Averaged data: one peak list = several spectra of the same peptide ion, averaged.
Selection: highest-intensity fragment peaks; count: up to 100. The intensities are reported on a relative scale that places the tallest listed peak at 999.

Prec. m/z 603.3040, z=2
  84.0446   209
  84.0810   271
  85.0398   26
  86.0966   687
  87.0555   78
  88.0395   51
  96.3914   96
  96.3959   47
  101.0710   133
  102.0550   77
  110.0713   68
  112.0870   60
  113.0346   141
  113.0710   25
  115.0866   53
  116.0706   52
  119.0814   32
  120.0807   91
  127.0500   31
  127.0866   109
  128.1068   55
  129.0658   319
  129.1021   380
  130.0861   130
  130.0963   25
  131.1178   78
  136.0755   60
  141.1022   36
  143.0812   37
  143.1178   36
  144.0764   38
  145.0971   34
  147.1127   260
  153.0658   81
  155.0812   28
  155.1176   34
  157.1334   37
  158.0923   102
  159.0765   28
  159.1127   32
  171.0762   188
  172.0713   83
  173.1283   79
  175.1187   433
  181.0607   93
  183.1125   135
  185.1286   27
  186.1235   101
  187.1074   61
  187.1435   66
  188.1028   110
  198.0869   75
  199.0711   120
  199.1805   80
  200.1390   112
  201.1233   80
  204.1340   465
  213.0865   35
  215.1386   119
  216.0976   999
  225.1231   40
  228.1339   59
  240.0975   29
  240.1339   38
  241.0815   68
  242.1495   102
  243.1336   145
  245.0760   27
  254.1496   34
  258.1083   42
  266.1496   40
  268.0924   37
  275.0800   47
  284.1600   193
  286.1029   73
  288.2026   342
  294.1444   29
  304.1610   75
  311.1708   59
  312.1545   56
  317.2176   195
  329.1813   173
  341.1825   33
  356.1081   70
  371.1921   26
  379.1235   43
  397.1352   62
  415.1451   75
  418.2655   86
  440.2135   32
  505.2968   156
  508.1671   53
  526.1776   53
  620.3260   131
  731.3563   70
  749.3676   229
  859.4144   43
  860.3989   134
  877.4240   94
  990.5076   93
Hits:
1) TNLQEDSTLGK [99%]
Chemical formula: C49H84N14O21 | Calculated monoisotopic mass: 1204.5935 Da | Matched intensity: 58% | Backbone bonds with an ion: 9 of 10 | Order not shown by the fragments: T1-N2
Annotation:
147.1127: y1
204.1340: y2
317.2176: y3
418.2655: y4
505.2968: y5
620.3260: y6
749.3676: y7
877.4240: y8
990.5076: y9
216.0976: b2
329.1813: b3
129.1021: y1-H2O
130.0861: y1-NH3
186.1235: y2-H2O
187.1074: y2-NH3
731.3563: y7-H2O
859.4144: y8-H2O
860.3989: y8-NH3
198.0869: b2-H2O
199.0711: b2-NH3
311.1708: b3-H2O
312.1545: b3-NH3
440.2135: b4-NH3
188.1028: a2
187.1435: internal-TL-CO
200.1390: internal-NL-CO
215.1386: internal-TL
228.1339: internal-NL
240.0975: internal-QE-H2O
242.1495: internal-LQ
245.0760: internal-ED
258.1083: internal-QE
371.1921: internal-LQE
84.0446: immonium E-H2O
84.0810: immonium K-NH3
86.0966: immonium L/I
87.0555: immonium N
88.0395: immonium D
101.0710: immonium Q
102.0550: immonium E

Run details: Species: Escherichia coli. Fragment ions were generated by HCD.